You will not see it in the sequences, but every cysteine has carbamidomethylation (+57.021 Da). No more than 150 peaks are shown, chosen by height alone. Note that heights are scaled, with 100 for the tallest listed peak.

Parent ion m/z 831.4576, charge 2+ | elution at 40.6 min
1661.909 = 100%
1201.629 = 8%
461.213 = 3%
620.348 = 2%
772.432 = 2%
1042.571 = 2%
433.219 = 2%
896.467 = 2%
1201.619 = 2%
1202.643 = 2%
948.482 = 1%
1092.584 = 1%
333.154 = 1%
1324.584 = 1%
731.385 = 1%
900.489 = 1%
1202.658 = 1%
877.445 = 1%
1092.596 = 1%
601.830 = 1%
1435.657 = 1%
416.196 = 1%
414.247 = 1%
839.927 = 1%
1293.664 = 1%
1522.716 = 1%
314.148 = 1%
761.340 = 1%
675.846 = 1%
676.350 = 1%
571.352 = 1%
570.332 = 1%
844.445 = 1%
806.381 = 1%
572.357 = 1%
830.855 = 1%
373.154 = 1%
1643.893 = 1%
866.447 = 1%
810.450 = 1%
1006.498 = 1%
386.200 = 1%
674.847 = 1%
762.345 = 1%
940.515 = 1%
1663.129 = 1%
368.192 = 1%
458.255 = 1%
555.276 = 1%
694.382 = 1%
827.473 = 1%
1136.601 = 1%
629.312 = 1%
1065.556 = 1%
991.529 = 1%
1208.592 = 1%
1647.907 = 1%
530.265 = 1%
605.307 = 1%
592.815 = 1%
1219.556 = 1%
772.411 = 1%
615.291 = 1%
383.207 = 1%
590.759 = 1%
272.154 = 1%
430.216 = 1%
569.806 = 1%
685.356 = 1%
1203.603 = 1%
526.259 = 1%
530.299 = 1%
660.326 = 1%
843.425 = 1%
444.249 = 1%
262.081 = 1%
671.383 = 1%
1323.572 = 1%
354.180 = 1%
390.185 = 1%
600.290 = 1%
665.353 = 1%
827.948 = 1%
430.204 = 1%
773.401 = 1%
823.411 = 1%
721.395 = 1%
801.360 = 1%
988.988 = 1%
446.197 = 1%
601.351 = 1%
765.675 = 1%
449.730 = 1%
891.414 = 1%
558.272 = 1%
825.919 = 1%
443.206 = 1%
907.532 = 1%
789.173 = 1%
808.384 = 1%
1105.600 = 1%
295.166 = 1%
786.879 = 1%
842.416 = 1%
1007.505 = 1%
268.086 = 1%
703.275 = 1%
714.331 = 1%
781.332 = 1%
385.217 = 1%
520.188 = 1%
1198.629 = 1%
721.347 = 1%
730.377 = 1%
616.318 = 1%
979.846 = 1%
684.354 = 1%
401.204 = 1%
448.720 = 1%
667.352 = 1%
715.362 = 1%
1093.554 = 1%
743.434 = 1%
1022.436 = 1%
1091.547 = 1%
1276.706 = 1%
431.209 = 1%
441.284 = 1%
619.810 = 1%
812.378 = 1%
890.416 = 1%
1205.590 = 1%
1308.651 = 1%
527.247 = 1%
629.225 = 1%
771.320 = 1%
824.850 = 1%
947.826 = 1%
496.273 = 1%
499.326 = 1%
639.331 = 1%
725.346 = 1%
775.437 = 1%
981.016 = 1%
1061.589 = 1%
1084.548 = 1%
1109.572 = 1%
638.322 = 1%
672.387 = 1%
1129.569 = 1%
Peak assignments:
y5: 571.352
y6: 731.385
y8: 991.529
y8 2+: 496.273
y9: 1092.584
y11: 1276.706
b4: 386.200
b6: 570.332
b7: 671.383
b10: 1091.547
y12-H2O 2+: 694.382
y13-NH3 2+: 730.377
b4-H2O: 368.192
b8-NH3 2+: 401.204
parent: 1661.909
b7 M+1: 672.387
Call: GKAEALTFLCPLVSR (0.60); alternatively anything else (0.40)

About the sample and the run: The biological material was derived from Caulobacter vibrioides NA1000. Experimental condition: strain: NA1000; material: whole cells. Proteins were proteolysed with trypsin. Data were collected on timsTOF Pro.